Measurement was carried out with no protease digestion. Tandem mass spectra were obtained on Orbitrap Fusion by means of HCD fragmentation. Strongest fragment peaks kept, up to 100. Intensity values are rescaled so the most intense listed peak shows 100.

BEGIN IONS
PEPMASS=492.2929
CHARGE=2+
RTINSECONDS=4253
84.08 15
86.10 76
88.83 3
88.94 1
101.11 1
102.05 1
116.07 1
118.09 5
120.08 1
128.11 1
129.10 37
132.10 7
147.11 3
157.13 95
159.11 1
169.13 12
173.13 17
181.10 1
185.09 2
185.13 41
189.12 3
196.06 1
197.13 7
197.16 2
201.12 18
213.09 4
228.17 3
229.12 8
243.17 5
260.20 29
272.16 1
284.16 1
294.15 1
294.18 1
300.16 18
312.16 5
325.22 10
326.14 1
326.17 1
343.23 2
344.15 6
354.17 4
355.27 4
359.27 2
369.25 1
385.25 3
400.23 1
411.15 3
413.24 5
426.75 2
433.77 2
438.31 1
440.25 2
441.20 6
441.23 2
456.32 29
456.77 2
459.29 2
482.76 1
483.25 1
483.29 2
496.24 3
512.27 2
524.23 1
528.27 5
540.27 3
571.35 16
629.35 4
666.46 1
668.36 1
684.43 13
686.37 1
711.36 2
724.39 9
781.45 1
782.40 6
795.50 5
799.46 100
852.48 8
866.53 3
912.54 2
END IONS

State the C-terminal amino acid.
That is leucine or isoleucine (L/I).

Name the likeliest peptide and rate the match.
- AIDIDPVKI 99%

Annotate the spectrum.
132.10: y1, 260.20: y2, 359.27: y3, 456.32: y4, 571.35: y5, 684.43: y6, 799.46: y7, 400.23: y7^2, 912.54: y8, 456.77: y8^2, 185.13: b2, 300.16: b3, 413.24: b4, 528.27: b5, 724.39: b7, 852.48: b8, 426.75: b8^2, 243.17: y2-17, 438.31: y4-18, 781.45: y7-18, 157.13: a2, 272.16: a3, 385.25: a4, 483.29: precursor-18^2, 169.13: int(PV-28), 185.09: int(DP-28), 197.13: int(PV), 201.12: int(ID-28), 213.09: int(DP), 228.17: int(VK), 229.12: int(ID), 312.16: int(DPV), 325.22: int(PVK), 326.17: int(IDP), 344.15: int(DID), 440.25: int(DPVK), 441.20: int(DIDP), 84.08: K-17 immonium, 86.10: L/I immonium, 101.11: K immonium
Probable second peptide in the scan: KILPTLEAV [z=2] - 118.09: y1, 189.12: y2, 355.27: b3, 629.35: y6, 666.46: b6, 795.50: b7, 866.53: b8